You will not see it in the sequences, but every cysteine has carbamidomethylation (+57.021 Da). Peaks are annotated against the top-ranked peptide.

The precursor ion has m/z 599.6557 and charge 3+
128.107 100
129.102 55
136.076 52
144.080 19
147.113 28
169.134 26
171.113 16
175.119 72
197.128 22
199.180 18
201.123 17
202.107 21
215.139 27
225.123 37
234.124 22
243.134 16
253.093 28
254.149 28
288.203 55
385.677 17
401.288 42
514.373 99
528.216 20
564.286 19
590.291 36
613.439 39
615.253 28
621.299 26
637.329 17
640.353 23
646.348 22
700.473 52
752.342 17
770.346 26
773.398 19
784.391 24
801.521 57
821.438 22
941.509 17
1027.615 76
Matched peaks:
175.119,y1 +R
288.203,y2 +L
401.288,y3 +I
514.373,y4 +L
613.439,y5 +V
700.473,y6 +S
801.521,y7 +T
1027.615,y9 +PE
640.353,y11++ +HD
821.438,y14++ +SFQ
243.134,b2 +(+42.01)-LS
770.346,b6
385.677,b6++
225.123,b2-H2O
752.342,b6-H2O
128.107,a1
215.139,a2
253.093,int(HD)
Peptide: (+42.01)-LSFQHDPETSVLILR (90%)
Molecular formula: C81H129N21O25
Precursor mass error: -0.9 ppm
Explained intensity: 59%
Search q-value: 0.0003
Species: Mus musculus
Stretches of unproven order: F3-Q4, H5-D6, P7-E8

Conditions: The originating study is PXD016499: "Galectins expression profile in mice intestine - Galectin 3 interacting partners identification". Sampled organism(s): Mus musculus. Sample conditions: strain: C57BL/6; material: jejunum enterocytes. Cleaved with trypsin. Ions fragmented via HCD.